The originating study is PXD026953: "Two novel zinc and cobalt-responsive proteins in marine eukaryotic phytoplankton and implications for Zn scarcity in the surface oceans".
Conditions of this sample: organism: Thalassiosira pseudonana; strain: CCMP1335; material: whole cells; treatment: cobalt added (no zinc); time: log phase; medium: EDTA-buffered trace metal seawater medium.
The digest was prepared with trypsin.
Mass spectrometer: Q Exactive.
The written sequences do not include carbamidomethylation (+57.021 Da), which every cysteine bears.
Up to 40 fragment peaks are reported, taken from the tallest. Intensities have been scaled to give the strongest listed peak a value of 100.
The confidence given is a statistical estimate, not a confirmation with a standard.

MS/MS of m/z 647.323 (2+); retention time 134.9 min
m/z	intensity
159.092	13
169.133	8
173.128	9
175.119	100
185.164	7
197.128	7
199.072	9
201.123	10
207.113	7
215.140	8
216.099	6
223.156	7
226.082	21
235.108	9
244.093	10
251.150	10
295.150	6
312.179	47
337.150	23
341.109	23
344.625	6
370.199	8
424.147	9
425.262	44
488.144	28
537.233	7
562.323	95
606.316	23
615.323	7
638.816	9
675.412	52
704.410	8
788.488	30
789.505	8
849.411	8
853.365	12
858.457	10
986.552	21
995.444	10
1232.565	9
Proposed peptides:
1. ENDM[+15.9949]LLHLHR	leaning
2. ENDM[+15.9949]ILHLHR	doubtful
Neutral mass: 1292.631 Da
Fragment annotation under the best match: 175.119 y1, 216.099 a2, 223.156 internal LH-CO, 226.082 b2-H2O, 244.093 b2, 251.150 internal LH, 295.150 y2-NH3, 312.179 y2, 341.109 b3-H2O, 425.262 y3, 488.144 b4-H2O, 562.323 y4, 615.323 p-CH4SO++, 638.816 p-NH3++, 675.412 y5, 788.488 y6, 986.552 y8-CH4SO